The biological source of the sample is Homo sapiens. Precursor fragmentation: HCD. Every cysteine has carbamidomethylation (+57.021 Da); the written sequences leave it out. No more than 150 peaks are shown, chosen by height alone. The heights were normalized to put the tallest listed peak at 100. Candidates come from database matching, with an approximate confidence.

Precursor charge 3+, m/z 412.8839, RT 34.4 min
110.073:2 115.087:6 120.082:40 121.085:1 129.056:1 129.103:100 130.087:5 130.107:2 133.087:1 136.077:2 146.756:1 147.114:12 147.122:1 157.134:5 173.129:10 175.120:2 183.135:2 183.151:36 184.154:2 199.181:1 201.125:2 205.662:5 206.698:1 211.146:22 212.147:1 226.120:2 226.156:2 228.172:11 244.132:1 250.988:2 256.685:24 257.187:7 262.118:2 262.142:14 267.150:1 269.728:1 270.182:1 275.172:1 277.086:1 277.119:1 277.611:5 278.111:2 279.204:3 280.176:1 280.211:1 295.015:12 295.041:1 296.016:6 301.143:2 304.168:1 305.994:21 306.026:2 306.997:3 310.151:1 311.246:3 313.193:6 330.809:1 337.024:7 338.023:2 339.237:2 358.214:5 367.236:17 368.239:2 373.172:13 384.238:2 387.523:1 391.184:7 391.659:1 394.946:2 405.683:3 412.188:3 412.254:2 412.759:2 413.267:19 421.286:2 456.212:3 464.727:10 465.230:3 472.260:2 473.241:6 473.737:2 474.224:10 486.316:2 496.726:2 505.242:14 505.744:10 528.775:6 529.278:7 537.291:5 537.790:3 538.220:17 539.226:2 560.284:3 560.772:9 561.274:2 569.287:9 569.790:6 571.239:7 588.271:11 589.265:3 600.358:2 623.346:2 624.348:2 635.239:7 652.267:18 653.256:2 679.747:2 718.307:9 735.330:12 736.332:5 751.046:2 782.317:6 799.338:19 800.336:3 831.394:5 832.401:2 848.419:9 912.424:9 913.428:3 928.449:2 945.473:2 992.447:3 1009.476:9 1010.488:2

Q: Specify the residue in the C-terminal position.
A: Lysine, symbol K.

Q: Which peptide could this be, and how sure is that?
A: VKPLFNM[Oxidation]EDK (99%)

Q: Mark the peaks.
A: y1 147.114 | y2 262.142 | y3 391.184 | y4 538.220 | y5 652.267 | y6 799.338 | y7 912.424 | y8 1009.476 | y8(2+) 505.242 | y9(2+) 569.287 | b2 228.172 | y1-H2O 129.103 | y1-NH3 130.087 | y2-H2O 244.132 | y3-H2O 373.172 | y4-CH4SO 474.224 | y5-CH4SO 588.271 | y5-NH3 635.239 | y6-NH3 782.317 | y6-NH3(2+) 391.659 | y7-CH4SO 848.419 | y8-CH4SO 945.473 | y8-NH3 992.447 | y8-CH4SO(2+) 473.241 | y8-NH3(2+) 496.726 | y9-CH4SO(2+) 537.291 | y9-H2O(2+) 560.284 | y9-NH3(2+) 560.772 | b2-NH3 211.146 | b4-NH3 421.286 | PLF internal 358.214 | PLFN internal 472.260 | immonium F 120.082 | immonium F 13C 121.085 | y1-H2O 13C 130.107 | b2-NH3 13C 212.147 | y8(2+) 13C 505.744 | y9-CH4SO(2+) 13C 537.790 | y4 13C 539.226 | y9-NH3(2+) 13C 561.274 | y9(2+) 13C 569.790 | y6 13C 800.336 | y7 13C 913.428 | y8 13C 1010.488

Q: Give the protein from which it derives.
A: Bleomycin hydrolase (BLMH, Q13867), residues 258 to 267.

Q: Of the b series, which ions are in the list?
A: b2.

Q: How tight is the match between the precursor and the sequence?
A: The expected m/z is 412.8813, making the error +6.3 ppm.